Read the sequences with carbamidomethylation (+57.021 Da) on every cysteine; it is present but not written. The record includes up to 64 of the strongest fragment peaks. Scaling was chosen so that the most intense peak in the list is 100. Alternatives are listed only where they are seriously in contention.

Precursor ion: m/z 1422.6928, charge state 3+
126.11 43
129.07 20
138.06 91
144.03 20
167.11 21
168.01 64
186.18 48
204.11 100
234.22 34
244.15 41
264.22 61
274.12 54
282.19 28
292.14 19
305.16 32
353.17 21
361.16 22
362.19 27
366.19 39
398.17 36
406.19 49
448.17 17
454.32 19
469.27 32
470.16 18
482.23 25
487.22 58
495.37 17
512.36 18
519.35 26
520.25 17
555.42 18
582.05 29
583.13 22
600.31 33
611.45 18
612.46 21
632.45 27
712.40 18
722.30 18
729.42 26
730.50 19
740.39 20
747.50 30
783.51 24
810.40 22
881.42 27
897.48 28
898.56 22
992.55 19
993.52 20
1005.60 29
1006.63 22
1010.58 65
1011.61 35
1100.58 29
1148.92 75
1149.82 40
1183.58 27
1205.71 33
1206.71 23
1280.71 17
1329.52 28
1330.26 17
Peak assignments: nothing assigned
Peptide candidates: no reliable match

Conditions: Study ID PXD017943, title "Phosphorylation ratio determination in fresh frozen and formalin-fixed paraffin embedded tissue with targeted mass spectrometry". The sample material stems from Homo sapiens. Sample conditions: material: fresh frozen brain tissue; clinical group: normal brain. Mass spectrometer used: Orbitrap Fusion Lumos. Expect fragment mass errors of up to 0.5 m/z.